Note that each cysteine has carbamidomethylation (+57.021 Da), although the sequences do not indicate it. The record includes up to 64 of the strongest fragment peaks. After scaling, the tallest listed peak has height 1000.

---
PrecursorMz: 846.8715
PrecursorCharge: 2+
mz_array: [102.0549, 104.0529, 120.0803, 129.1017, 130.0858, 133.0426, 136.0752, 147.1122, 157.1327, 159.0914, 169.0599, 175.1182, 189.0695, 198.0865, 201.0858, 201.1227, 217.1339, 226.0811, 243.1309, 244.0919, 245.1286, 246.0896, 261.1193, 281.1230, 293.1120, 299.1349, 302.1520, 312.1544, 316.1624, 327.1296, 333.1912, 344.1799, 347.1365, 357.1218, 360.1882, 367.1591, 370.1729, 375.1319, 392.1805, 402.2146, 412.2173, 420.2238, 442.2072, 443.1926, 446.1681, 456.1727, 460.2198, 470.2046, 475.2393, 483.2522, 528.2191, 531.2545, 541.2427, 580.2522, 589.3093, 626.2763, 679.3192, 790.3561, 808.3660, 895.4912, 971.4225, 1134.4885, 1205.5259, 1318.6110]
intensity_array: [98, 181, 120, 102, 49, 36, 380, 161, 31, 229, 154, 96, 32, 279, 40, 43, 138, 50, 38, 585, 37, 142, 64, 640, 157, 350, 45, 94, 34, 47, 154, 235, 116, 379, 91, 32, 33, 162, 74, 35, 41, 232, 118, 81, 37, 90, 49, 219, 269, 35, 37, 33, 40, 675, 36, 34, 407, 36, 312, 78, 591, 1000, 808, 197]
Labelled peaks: 147.11 is y1; 333.19 is y2; 420.22 is y3; 580.25 is y4; 679.32 is y5; 808.37 is y6; 971.42 is y7; 1134.49 is y8; 1205.53 is y9; 1318.61 is y10; 244.09 is b3; 375.13 is b4; 129.10 is y1-H2O; 130.09 is y1-NH3; 316.16 is y2-NH3; 402.21 is y3-H2O; 790.36 is y6-H2O; 169.06 is b2-H2O; 226.08 is b3-H2O; 357.12 is b4-H2O; 470.20 is b5-H2O; 541.24 is b6-H2O; 102.05 is a1; 347.14 is a4; 189.07 is int(GM); 217.13 is int(ML-CO); 245.13 is int(ML); 246.09 is int(GGM); 293.11 is int(YE); 302.15 is int(GML); 392.18 is int(YEV); 456.17 is int(YYE); 104.05 is imm. M; 133.04 is imm. C(cam); 136.08 is imm. Y; 159.09 is imm. W
ID: EGGMLAYYEVCSWK
Certainty: 99%
Modified residues: only the fixed ones; Molecular formula: C76H109N17O23S2; Monoisotopic mass: 1691.7324 Da; Matched intensity: 73%; Backbone bonds with an ion: 11 of 13; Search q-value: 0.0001; Neutral mass: 1691.728 Da; Order not fixed by the main ion series: E1-G3

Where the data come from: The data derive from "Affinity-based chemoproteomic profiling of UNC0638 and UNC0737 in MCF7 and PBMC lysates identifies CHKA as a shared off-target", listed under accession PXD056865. The origin of the sample is Homo sapiens. For digestion, trypsin was used. The mass spectrometer used for acquisition was Q Exactive. Processing: isotope clusters collapsed and converted to charge 1; other peaks left as measured.